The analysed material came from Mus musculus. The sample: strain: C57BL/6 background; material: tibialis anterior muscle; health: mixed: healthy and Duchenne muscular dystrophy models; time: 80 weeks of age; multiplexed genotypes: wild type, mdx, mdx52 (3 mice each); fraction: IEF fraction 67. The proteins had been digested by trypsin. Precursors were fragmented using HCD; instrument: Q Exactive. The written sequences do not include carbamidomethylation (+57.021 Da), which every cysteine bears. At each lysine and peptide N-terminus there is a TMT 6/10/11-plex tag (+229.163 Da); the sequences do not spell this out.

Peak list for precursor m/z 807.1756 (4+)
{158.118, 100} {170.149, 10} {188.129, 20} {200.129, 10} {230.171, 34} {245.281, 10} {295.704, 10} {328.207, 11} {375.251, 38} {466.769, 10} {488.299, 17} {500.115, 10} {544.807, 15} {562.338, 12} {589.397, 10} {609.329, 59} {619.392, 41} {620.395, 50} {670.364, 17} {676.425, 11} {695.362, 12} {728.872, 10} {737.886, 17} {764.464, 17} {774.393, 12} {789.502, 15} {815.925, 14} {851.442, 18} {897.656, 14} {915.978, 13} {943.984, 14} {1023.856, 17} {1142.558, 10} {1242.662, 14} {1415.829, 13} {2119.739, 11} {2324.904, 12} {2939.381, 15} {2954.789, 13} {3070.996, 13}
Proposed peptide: GESGNKGEP(ox)GSVGAQGPPGPSGEEGKR
Reliability: low, 40%
Next best: something else, low, 60%
Neutral mass: 3224.673 Da
Peaks accounted for:
{158.118, 100}[n/a] {170.149, 10}[n/a] {188.129, 20}[n/a] {200.129, 10}[n/a] {230.171, 34}[tag ion] {245.281, 10}[n/a] {295.704, 10}[n/a] {328.207, 11}[n/a] {375.251, 38}[n/a] {466.769, 10}[n/a] {488.299, 17}[n/a] {500.115, 10}[n/a] {544.807, 15}[b7^2] {562.338, 12}[n/a] {589.397, 10}[y3] {609.329, 59}[b8^2] {619.392, 41}[n/a] {620.395, 50}[n/a] {670.364, 17}[y11^2] {676.425, 11}[n/a] {695.362, 12}[n/a] {728.872, 10}[b11-H2O^2] {737.886, 17}[b11^2] {764.464, 17}[n/a] {774.393, 12}[n/a] {789.502, 15}[n/a] {815.925, 14}[b13^2] {851.442, 18}[b14^2] {897.656, 14}[n/a] {915.978, 13}[n/a] {943.984, 14}[b16^2] {1023.856, 17}[n/a] {1142.558, 10}[n/a] {1242.662, 14}[y10] {1415.829, 13}[n/a] {2119.739, 11}[n/a] {2324.904, 12}[n/a] {2939.381, 15}[n/a] {2954.789, 13}[n/a] {3070.996, 13}[n/a]